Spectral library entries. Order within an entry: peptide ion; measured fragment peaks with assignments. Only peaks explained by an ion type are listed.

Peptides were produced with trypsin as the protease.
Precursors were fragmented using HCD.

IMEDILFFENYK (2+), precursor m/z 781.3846
201.124,57 [int DI-CO]
217.137,1000 [a2]
229.119,52 [int DI]
233.094,93 [int ME-CO]
244.093,55 [int EN]
245.079,98 [int ED]
245.132,303 [b2]
250.119,76 [int NY-CO]
261.090,125 [int ME]
261.160,64 [int LF]
278.115,88 [int NY]
310.177,164 [y2]
342.201,101 [int DIL]
358.162,120 [int EDI]
374.177,51 [b3]
376.117,318 [int MED]
391.162,70 [int FEN]
407.193,69 [y3-NH3]
424.223,227 [y3]
461.205,78 [a4]
471.249,74 [int EDIL]
489.199,284 [b4]
535.254,70 [y4-H2O]
553.263,172 [y4]
574.294,83 [a5]
602.289,49 [b5]
700.332,340 [y5]
847.398,472 [y6]
960.484,336 [y7]
1073.559,108 [y8]
1188.598,146 [y9]
1317.640,258 [y10]
1448.673,74 [y11]
Probability correct: 99%

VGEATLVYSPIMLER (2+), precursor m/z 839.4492
157.097,66 [b2]
175.120,80 [y1]
187.073,52 [int GE]
215.140,97 [int TL]
258.110,97 [int GEA]
286.141,142 [b3]
357.180,71 [b4]
440.214,87 [b5-H2O]
543.315,69 [a6]
553.297,158 [b6-H2O]
571.307,74 [b6]
758.428,228 [y6]
845.457,397 [y7]
1008.518,1000 [y8]
1107.590,677 [y9]
1220.667,315 [y10]
1321.727,217 [y11]
1392.750,87 [y12]
Probability correct: 99%

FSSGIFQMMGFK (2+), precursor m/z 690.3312
147.113,383 [y1]
207.114,819 [a2]
217.097,390 [b2-H2O]
351.205,393 [y3]
361.146,206 [b4-H2O]
482.244,285 [y4]
613.286,355 [y5]
741.341,258 [y6]
888.418,1000 [y7]
1058.499,351 [y9]
1145.555,416 [y10]
Probability correct: 99%

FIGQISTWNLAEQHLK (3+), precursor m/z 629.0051
159.092,270 [imm(W)]
186.088,433 [int GQ]
200.139,211 [int NL-CO]
201.124,114 [int IS]
228.134,107 [int NL]
233.165,1000 [a2]
260.197,101 [y2]
261.160,210 [b2]
299.172,166 [int IGQ]
397.258,92 [y3]
637.326,88 [y5-NH3]
654.358,181 [y5]
725.395,338 [y6]
838.484,134 [y7]
952.528,320 [y8]
1138.595,157 [y9]
1239.645,104 [y10]
1326.682,197 [y11]
Probability correct: 99%

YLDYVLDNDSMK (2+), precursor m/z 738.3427
249.160,1000 [a2]
277.156,304 [b2]
365.187,150 [y3]
378.167,166 [int DYV]
392.183,501 [b3]
480.214,99 [y4]
594.257,227 [y5]
709.285,273 [y6]
822.368,702 [y7]
921.439,373 [y8]
1084.503,237 [y9]
1199.529,665 [y10]
Probability correct: 99%